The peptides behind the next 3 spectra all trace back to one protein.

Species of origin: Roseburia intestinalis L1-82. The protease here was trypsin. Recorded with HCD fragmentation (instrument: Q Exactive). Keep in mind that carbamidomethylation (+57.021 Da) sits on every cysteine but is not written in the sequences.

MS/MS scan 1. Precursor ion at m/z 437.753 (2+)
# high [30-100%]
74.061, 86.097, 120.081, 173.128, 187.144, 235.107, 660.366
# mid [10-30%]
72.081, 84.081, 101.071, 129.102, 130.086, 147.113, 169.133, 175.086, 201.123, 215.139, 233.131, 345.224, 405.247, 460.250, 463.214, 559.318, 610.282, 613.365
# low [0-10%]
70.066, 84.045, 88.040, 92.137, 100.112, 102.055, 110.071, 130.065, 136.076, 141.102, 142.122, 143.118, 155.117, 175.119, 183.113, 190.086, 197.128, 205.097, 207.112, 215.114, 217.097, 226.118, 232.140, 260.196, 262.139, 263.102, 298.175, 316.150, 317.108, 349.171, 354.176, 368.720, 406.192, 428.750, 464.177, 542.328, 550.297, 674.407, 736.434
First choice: TLTVDIGR
Confidence: confident, 99%
Other candidates: none close
Assignments: 175.12 y1, 232.14 y2, 345.22 y3, 460.25 y4, 559.32 y5, 660.37 y6, 215.14 b2, 215.11 y2-17, 197.13 b2-18, 298.18 b3-18, 74.06 a1, 187.14 a2, 428.75 prec-18(2+), 316.15 TVD internal, 72.08 imm V, 86.10 imm L/I, 88.04 imm D
Apparently also in the isolation window: DFFGGSDK, 2+, precursor 436.69. Ions: 147.11 y1, 262.14 y2, 263.10 b2, 349.17 y3, 406.19 y4, 463.21 y5, 610.28 y6

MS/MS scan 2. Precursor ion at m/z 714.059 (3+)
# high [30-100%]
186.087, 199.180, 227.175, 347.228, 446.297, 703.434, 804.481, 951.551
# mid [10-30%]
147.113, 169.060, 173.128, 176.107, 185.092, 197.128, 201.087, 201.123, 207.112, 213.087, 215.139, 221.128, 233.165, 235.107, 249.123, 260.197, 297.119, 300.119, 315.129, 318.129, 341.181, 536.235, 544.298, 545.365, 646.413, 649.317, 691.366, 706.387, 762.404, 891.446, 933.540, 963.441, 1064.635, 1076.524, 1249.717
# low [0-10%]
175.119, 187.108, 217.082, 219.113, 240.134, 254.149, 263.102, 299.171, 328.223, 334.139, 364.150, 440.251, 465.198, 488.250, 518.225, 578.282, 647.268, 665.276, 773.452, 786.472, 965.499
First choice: IITTDFAEGQIFTGTVVSIK
Confidence: confident, 99%
Other candidates: none close
Assignments: 147.11 y1, 260.20 y2, 347.23 y3, 446.30 y4, 545.37 y5, 646.41 y6, 703.43 y7, 804.48 y8, 951.55 y9, 1064.64 y10, 1249.72 y12, 227.18 b2, 328.22 b3, 544.30 b5, 691.37 b6, 762.40 b7, 891.45 b8, 1076.52 b10, 215.14 y4-17(2+), 786.47 y8-18, 933.54 y9-18, 199.18 a2, 173.13 TV-28 internal, 186.09 GQ internal, 187.11 VS internal, 201.09 AE internal, 201.12 TV internal, 217.08 TD internal, 219.11 FA internal, 221.13 FT-28 internal, 235.11 DF-28 internal, 249.12 FT internal, 263.10 DF internal, 297.12 EGQ-18 internal, 299.17 GQI internal, 300.12 TTD-18 internal, 315.13 EGQ internal, 318.13 TTD internal, 334.14 DFA internal, 364.15 TDF internal, 465.20 TTDF internal

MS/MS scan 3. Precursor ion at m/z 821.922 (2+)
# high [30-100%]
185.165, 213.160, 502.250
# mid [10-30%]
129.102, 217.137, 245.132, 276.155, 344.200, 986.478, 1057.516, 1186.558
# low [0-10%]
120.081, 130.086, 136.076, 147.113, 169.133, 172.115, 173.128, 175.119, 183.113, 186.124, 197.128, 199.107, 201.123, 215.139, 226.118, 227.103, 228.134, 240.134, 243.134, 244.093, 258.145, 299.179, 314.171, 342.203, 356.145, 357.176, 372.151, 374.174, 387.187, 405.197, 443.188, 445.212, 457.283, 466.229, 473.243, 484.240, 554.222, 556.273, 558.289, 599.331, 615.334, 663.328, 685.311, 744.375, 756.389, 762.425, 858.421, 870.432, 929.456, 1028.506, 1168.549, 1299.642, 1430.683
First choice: VIMIEAGANEIPEEK
Confidence: confident, 99%
Other candidates: none close
Assignments: 147.11 y1, 276.16 y2, 405.20 y3, 502.25 y4, 615.33 y5, 744.38 y6, 858.42 y7, 929.46 y8, 986.48 y9, 1057.52 y10, 1186.56 y11, 1299.64 y12, 1430.68 y13, 213.16 b2, 344.20 b3, 457.28 b4, 1028.51 b10, 129.10 y1-18, 130.09 y1-17, 258.15 y2-18, 387.19 y3-18, 484.24 y4-18, 1168.55 y11-18, 185.17 a2, 199.11 PE-28 internal, 215.14 IE-28 internal, 217.14 IM-28 internal, 227.10 PE internal, 243.13 IE internal, 244.09 NE internal, 245.13 IM internal, 314.17 IEA internal, 356.15 PEE internal, 357.18 NEI internal, 372.15 GANE internal, 374.17 MIE internal, 445.21 MIEA internal

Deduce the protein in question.
Polyribonucleotide nucleotidyltransferase (pnp, C7GDJ9).

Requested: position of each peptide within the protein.
TLTVDIGR (35-42), VIMIEAGANEIPEEK (206-220), IITTDFAEGQIFTGTVVSIK (637-656).

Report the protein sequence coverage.
43 of 719 residues, which is 6%.